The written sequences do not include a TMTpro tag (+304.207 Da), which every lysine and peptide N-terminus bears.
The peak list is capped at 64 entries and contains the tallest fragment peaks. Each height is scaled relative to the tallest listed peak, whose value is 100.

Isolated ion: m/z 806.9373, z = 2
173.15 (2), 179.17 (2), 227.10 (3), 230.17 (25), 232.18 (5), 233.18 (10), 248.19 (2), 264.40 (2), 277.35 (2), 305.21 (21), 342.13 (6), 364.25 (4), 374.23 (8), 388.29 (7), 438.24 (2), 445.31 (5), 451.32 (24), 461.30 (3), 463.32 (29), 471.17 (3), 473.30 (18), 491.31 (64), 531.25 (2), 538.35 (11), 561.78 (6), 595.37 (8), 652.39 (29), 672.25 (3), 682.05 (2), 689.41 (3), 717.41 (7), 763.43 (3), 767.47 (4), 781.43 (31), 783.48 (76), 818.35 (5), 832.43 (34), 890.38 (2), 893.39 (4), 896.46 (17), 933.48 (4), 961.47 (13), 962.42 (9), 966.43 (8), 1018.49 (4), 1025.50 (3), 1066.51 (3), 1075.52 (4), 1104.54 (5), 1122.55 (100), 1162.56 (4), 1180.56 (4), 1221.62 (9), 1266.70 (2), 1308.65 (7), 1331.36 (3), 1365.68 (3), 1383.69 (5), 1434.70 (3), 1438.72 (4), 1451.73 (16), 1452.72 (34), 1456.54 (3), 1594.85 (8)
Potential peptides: {"SVPEDEGGSK": "very high"}
Mods: only the fixed ones; Precursor error: -0.0 ppm; Intensity explained: 62%; Protein: Titin (Ttn, A2ASS6); Taxon: Mus musculus; Observed mass: 1611.860 Da; Residues the ladder does not order: none
Ions assigned:
173.15 2 unassigned
179.17 2 unassigned
227.10 3 internal PE
230.17 25 unassigned
232.18 5 unassigned
233.18 10 unassigned
248.19 2 unassigned
264.40 2 unassigned
277.35 2 unassigned
305.21 21 intact tag
342.13 6 internal PED
364.25 4 a1
374.23 8 unassigned
388.29 7 unassigned
438.24 2 unassigned
445.31 5 unassigned
451.32 24 y1
461.30 3 unassigned
463.32 29 a2
471.17 3 internal PEDE
473.30 18 b2-H2O
491.31 64 b2
531.25 2 unassigned
538.35 11 y2
561.78 6 y8 2+
595.37 8 y3
652.39 29 y4
672.25 3 unassigned
682.05 2 unassigned
689.41 3 a4
717.41 7 b4
763.43 3 y5-H2O
767.47 4 unassigned
781.43 31 y5
783.48 76 unassigned
818.35 5 unassigned
832.43 34 b5
890.38 2 unassigned
893.39 4 unassigned
896.46 17 y6
933.48 4 a6
961.47 13 b6
962.42 9 unassigned
966.43 8 unassigned
1018.49 4 b7
1025.50 3 y7
1066.51 3 unassigned
1075.52 4 b8
1104.54 5 y8-H2O
1122.55 100 y8
1162.56 4 b9
1180.56 4 unassigned
1221.62 9 y9
1266.70 2 unassigned
1308.65 7 unassigned
1331.36 3 unassigned
1365.68 3 unassigned
1383.69 5 unassigned
1434.70 3 unassigned
1438.72 4 unassigned
1451.73 16 unassigned
1452.72 34 unassigned
1456.54 3 unassigned
1594.85 8 unassigned

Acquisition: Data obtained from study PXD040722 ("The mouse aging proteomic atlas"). The sample was prepared from Mus musculus. The sample: strain: C57BL/6J; genotype: wild type; mixed in run: ages 6, 15, 24 and 30 months. For digestion, trypsin was used. Instrument for these spectra: Orbitrap Fusion Lumos.